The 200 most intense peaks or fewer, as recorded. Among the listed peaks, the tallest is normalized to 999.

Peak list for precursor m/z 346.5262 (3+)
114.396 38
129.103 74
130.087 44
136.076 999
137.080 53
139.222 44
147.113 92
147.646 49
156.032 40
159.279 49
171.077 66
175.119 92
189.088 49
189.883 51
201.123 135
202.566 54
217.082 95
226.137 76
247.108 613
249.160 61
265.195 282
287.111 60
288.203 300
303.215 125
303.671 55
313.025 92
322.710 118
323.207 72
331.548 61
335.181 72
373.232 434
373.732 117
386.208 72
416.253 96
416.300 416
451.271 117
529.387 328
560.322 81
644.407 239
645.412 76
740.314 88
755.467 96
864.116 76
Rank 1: EYTDIIRK
Match probability: 99%
Modifications: none
Bonds covered: 6 of 7
Taxon: Homo sapiens
Residues the ladder does not order: E1-Y2
Marked peaks:
147.113  y(1)
303.215  y(2)
416.300  y(3)
529.387  y(4)
265.195  y(4)^2
644.407  y(5)
322.710  y(5)^2
373.232  y(6)^2
129.103  y(1)-H2O
130.087  y(1)-NH3
189.088  internal-TD-CO
217.082  internal-TD
136.076  immonium Y
137.080  immonium Y iso1
373.732  y(6)^2 iso1
645.412  y(5) iso1

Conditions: Sampled organism(s): Homo sapiens. Digestion protease: trypsin. Which fragmentation method? HCD.